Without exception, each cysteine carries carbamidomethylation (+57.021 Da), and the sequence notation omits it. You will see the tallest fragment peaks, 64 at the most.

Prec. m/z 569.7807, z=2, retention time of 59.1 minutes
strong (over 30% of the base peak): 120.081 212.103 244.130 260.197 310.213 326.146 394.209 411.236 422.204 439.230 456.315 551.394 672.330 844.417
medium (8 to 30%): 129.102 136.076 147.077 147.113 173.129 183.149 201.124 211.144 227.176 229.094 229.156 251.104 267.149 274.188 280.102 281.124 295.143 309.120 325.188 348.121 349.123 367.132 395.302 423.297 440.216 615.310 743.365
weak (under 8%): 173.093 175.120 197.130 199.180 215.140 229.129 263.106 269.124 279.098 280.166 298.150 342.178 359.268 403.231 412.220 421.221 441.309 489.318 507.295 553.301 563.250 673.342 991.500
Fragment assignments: 120.081 imm F, 844.417 y8, 672.330 y6, 267.149 a2, 743.365 y7, 615.310 y5, 295.143 b2, 274.188 y2, 991.500 y9, 175.120 y1, 403.231 y3
Likeliest peptide: FFTAGPDEVR - very high, 99%
Modified residues: none
Precursor error: +1.2 ppm
Bond coverage: 8 of 9
Protein's organism: Danio rerio
Neutral mass: 1137.547 Da
Residues the ladder does not order: P6-D7

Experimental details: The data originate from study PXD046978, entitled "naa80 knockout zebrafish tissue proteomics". Material from Danio rerio was analysed. The proteins had been digested by trypsin. MS2 spectra: HCD, acquired on Orbitrap Exploris 480.